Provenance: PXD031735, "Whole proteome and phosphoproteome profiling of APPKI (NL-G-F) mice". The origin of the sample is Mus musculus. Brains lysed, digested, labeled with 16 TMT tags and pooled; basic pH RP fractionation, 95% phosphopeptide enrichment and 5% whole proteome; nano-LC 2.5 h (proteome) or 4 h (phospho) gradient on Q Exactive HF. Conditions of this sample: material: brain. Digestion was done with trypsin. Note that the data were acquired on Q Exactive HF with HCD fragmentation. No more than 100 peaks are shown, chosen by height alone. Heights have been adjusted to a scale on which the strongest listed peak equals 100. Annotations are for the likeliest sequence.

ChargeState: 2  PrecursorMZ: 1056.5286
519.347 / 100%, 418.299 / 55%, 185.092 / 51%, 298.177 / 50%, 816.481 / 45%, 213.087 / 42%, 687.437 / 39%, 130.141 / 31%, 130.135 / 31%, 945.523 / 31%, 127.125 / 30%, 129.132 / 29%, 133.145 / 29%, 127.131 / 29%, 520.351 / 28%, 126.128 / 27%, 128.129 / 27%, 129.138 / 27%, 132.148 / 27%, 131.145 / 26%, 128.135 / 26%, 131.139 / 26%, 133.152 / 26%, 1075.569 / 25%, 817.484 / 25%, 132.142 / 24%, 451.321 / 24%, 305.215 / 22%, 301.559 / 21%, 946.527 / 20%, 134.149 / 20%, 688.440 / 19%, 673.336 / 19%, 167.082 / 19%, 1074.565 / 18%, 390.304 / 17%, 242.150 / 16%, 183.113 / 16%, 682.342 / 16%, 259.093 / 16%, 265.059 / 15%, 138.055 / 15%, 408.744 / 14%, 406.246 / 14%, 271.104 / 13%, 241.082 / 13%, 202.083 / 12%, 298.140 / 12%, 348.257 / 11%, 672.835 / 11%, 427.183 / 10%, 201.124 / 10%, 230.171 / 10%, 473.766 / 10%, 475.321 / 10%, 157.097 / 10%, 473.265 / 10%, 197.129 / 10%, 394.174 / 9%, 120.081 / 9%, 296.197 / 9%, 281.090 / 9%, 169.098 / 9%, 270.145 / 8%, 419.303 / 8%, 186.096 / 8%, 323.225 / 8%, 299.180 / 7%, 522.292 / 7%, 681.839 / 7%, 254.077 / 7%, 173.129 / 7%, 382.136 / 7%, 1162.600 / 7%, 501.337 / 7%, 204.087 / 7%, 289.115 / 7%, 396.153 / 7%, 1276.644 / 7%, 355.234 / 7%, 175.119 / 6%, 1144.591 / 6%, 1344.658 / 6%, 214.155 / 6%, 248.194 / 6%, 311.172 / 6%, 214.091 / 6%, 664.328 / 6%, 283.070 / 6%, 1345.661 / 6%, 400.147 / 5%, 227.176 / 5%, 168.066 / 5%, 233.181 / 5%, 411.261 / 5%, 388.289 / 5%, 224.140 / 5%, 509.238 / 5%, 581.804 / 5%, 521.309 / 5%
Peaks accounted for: 126.128 reporter, 127.125 reporter, 127.131 reporter, 128.129 reporter, 128.135 reporter, 129.132 reporter, 129.138 reporter, 130.135 reporter, 130.141 reporter, 131.139 reporter, 131.145 reporter, 132.142 reporter, 132.148 reporter, 133.145 reporter, 133.152 reporter, 134.149 reporter, 185.092 y2-H3PO4, 186.096 y2-H3PO4+i, 265.059 y2-H2O, 270.145 int. TPA, 271.104 int. SNS-H2O, 283.070 y2, 289.115 int. SNS, 298.140 int. PAE, 298.177 y3-H3PO4, 299.180 y3-H3PO4+i, 305.215 intact tag, 355.234 int. LQL, 390.304 a1, 394.174 int. LLS(+79.97), 396.153 y3, 411.261 y4-H3PO4, 418.299 b1, 419.303 b1+i, 427.183 int. PAEE, 501.337 b2-H2O, 509.238 y4, 519.347 b2, 520.351 b2+i, 687.437 b4, 688.440 b4+i, 816.481 b5, 817.484 b5+i, 945.523 b6, 946.527 b6+i, 1074.565 b7, 1344.658 b10-H2O, 1345.661 b10-H2O+i
Matches: {"(+304.21)-LTPAEEESNSLQLLS(+79.97)P": "confident"}
Measured neutral mass: 2111.043 Da | Order not shown by the fragments: P3-A4, S8-Q12, S15-P16